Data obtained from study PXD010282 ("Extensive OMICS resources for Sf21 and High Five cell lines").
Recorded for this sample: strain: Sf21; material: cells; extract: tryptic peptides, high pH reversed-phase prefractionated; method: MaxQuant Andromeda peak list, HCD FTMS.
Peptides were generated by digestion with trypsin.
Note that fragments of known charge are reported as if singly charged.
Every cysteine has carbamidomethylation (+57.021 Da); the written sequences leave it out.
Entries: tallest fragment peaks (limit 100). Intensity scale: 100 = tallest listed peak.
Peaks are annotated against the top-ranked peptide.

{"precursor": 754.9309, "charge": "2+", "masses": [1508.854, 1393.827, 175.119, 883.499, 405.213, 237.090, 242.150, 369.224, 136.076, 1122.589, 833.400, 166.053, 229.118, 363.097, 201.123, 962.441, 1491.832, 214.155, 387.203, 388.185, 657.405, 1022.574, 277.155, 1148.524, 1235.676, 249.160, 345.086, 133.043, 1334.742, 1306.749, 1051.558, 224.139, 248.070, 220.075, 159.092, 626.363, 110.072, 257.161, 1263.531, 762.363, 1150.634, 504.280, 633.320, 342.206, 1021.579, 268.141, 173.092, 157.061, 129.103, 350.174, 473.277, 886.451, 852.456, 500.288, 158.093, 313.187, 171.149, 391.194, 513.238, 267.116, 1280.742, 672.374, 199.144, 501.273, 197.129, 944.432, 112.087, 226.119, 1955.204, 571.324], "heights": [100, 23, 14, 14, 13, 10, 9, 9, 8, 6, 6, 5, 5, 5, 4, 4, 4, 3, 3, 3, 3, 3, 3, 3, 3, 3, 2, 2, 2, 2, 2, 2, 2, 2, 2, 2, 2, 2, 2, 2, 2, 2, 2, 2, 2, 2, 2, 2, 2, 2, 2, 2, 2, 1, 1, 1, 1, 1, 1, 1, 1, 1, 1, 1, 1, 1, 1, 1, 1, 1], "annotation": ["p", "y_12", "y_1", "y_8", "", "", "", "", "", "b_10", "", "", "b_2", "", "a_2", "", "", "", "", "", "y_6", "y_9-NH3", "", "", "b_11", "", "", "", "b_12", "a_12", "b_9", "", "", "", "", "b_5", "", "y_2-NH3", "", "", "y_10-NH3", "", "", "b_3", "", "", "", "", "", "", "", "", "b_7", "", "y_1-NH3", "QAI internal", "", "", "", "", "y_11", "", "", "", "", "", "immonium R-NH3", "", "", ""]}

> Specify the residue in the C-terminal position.
Arginine, written R.

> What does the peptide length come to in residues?
Length: 13 residues.

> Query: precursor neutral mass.
1507.847 Da; that is (m/z − 1.00728) times 2.

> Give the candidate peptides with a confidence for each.
1. DLLQRPEAQAIVR, 0.99

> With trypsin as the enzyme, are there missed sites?
No site was missed.